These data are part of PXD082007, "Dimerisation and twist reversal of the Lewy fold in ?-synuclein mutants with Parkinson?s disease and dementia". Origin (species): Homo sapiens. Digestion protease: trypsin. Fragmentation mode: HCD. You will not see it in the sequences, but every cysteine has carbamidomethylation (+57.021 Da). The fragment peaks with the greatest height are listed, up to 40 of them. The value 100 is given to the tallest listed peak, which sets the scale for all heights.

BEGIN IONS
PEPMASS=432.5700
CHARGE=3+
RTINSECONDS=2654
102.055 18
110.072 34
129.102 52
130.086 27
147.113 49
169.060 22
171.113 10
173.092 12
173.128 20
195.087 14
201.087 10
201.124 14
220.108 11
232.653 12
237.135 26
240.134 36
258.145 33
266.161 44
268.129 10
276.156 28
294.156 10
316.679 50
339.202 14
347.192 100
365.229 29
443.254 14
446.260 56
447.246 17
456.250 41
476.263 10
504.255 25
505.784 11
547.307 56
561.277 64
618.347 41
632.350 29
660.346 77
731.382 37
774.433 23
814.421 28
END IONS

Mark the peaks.
147.113 -> y1 +K, 276.156 -> y2 +E, 347.192 -> y3 +A, 446.260 -> y4 +V, 547.307 -> y5 +T, 618.347 -> y6 +A, 774.433 -> y8 +GV, 456.250 -> y9(2+) +H, 505.784 -> y10(2+) +V, 129.102 -> y1-18, 130.086 -> y1-17, 447.246 -> y9-18(2+), 169.060 -> b2-18, 268.129 -> b3-18, 504.255 -> b5-18, 561.277 -> b6-18, 660.346 -> b7-18, 731.382 -> b8-18, 102.055 -> a1, 258.145 -> a3, 171.113 -> internal VA, 173.092 -> internal AT, 173.128 -> internal TV-28, 195.087 -> internal HG, 201.087 -> internal AE, 201.124 -> internal TV, 237.135 -> internal VH, 294.156 -> internal VHG, 110.072 -> immonium H

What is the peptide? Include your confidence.
#1 EGVVHGVATVAEK 0.99

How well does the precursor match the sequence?
Theory gives m/z 432.5700; the error is then 0.0 ppm.

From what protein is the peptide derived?
Alpha-synuclein (SNCA, P37840), residues 46 to 58.